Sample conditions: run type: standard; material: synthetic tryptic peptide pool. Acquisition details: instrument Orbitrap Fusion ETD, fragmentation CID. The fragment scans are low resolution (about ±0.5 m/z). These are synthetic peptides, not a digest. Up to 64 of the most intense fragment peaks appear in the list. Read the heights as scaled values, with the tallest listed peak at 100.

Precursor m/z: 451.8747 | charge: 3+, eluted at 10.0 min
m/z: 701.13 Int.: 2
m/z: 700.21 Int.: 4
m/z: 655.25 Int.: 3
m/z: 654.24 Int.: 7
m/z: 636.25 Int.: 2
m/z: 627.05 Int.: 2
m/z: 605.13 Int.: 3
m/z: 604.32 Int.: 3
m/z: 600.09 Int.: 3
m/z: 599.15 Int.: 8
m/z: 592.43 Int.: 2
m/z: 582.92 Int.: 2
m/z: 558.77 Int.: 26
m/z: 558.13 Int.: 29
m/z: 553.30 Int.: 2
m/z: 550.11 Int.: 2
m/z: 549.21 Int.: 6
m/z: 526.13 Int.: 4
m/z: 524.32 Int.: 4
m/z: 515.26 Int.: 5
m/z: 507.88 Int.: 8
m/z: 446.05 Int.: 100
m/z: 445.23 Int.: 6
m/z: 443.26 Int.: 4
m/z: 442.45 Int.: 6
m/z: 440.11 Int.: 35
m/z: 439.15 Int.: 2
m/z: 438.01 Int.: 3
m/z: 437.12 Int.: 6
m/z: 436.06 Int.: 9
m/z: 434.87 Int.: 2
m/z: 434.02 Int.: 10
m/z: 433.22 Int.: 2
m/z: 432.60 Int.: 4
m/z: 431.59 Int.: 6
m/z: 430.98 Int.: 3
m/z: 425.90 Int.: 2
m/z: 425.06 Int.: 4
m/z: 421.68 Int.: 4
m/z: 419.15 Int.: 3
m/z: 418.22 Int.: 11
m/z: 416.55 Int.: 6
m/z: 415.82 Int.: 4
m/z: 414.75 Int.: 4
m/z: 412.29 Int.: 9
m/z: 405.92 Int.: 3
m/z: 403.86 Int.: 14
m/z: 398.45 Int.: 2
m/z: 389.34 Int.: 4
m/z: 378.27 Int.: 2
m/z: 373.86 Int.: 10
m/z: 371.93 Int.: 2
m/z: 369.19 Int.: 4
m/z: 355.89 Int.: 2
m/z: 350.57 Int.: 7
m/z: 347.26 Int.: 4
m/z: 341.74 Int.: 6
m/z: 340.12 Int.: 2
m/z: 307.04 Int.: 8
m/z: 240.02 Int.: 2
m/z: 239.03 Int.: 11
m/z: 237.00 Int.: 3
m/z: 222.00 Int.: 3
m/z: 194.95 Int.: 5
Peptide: THTGEKTYEC(cam)K
Match confidence: 0.99
PTMs: carbamidomethylation on C10 | Error: -0.6 ppm | Backbone bonds with an ion: 7 of 10 | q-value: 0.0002 | Observed mass: 1352.602 Da | Stretches of unproven order: T1-H2, G4-E5, C10-K11
Interpreted peaks:
m/z: 701.13 Int.: 2 "y5 isotope"
m/z: 700.21 Int.: 4 "y5"
m/z: 655.25 Int.: 3 "b6 isotope"
m/z: 654.24 Int.: 7 "b6"
m/z: 636.25 Int.: 2 "unknown"
m/z: 627.05 Int.: 2 "unknown"
m/z: 605.13 Int.: 3 "unknown"
m/z: 604.32 Int.: 3 "unknown"
m/z: 600.09 Int.: 3 "y4 isotope"
m/z: 599.15 Int.: 8 "y4"
m/z: 592.43 Int.: 2 "unknown"
m/z: 582.92 Int.: 2 "unknown"
m/z: 558.77 Int.: 26 "unknown"
m/z: 558.13 Int.: 29 "y9++"
m/z: 553.30 Int.: 2 "unknown"
m/z: 550.11 Int.: 2 "unknown"
m/z: 549.21 Int.: 6 "unknown"
m/z: 526.13 Int.: 4 "b5"
m/z: 524.32 Int.: 4 "unknown"
m/z: 515.26 Int.: 5 "unknown"
m/z: 507.88 Int.: 8 "y8++"
m/z: 446.05 Int.: 100 "prec-H2O+++"
m/z: 445.23 Int.: 6 "unknown"
m/z: 443.26 Int.: 4 "unknown"
m/z: 442.45 Int.: 6 "unknown"
m/z: 440.11 Int.: 35 "unknown"
m/z: 439.15 Int.: 2 "unknown"
m/z: 438.01 Int.: 3 "unknown"
m/z: 437.12 Int.: 6 "unknown"
m/z: 436.06 Int.: 9 "y3"
m/z: 434.87 Int.: 2 "unknown"
m/z: 434.02 Int.: 10 "unknown"
m/z: 433.22 Int.: 2 "unknown"
m/z: 432.60 Int.: 4 "unknown"
m/z: 431.59 Int.: 6 "unknown"
m/z: 430.98 Int.: 3 "unknown"
m/z: 425.90 Int.: 2 "unknown"
m/z: 425.06 Int.: 4 "unknown"
m/z: 421.68 Int.: 4 "unknown"
m/z: 419.15 Int.: 3 "unknown"
m/z: 418.22 Int.: 11 "y10+++ or y3-H2O"
m/z: 416.55 Int.: 6 "unknown"
m/z: 415.82 Int.: 4 "unknown"
m/z: 414.75 Int.: 4 "unknown"
m/z: 412.29 Int.: 9 "unknown"
m/z: 405.92 Int.: 3 "unknown"
m/z: 403.86 Int.: 14 "unknown"
m/z: 398.45 Int.: 2 "unknown"
m/z: 389.34 Int.: 4 "unknown"
m/z: 378.27 Int.: 2 "unknown"
m/z: 373.86 Int.: 10 "unknown"
m/z: 371.93 Int.: 2 "unknown"
m/z: 369.19 Int.: 4 "unknown"
m/z: 355.89 Int.: 2 "unknown"
m/z: 350.57 Int.: 7 "y5++"
m/z: 347.26 Int.: 4 "unknown"
m/z: 341.74 Int.: 6 "unknown"
m/z: 340.12 Int.: 2 "b3"
m/z: 307.04 Int.: 8 "y2"
m/z: 240.02 Int.: 2 "unknown"
m/z: 239.03 Int.: 11 "b2"
m/z: 237.00 Int.: 3 "unknown"
m/z: 222.00 Int.: 3 "unknown"
m/z: 194.95 Int.: 5 "unknown"